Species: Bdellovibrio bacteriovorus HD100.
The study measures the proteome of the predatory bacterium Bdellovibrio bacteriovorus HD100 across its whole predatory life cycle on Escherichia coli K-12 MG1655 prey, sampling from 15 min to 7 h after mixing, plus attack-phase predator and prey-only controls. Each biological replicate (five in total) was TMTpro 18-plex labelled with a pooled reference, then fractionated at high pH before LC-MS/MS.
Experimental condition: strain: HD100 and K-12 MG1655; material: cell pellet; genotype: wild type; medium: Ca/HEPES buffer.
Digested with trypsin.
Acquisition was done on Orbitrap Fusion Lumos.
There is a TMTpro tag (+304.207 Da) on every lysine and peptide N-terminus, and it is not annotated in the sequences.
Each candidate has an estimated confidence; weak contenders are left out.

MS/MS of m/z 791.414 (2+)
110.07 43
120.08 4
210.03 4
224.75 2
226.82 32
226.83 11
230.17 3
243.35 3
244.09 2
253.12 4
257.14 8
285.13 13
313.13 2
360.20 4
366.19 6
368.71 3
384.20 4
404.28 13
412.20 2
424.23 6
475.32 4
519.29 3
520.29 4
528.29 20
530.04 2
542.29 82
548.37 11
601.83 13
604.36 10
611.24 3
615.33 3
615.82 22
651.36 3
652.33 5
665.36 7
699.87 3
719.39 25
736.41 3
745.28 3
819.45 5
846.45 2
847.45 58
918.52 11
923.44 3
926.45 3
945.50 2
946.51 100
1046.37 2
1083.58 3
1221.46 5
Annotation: b6 946.51, b7²⁺ 542.29, b5 847.45, immonium H 110.07, b4 719.39, b8²⁺ 615.82, HF internal 285.13, b1 404.28, a6 918.52, b3 604.36, HF-CO internal 257.14, b9²⁺ 665.36, a5 819.45, VHF internal 384.20, y2 253.12, b2 475.32, immonium F 120.08, b10-H2O²⁺ 699.87, b7 1083.58, DQ internal 244.09
Proposed peptide: VAEDQVHFVSF 0.99
Molecular formula: C67[13C]7H109N15[15N]2O21 | Calculated mass: 1580.8159 Da | Cleavages seen: 9 of 10 | Protein match: Osmotically inducible protein OsmC (yhfA, Q6MNU5) | Protein's organism: Bdellovibrio bacteriovorus | Precursor neutral mass: 1580.813 Da | Order not fixed by the main ion series: S10-F11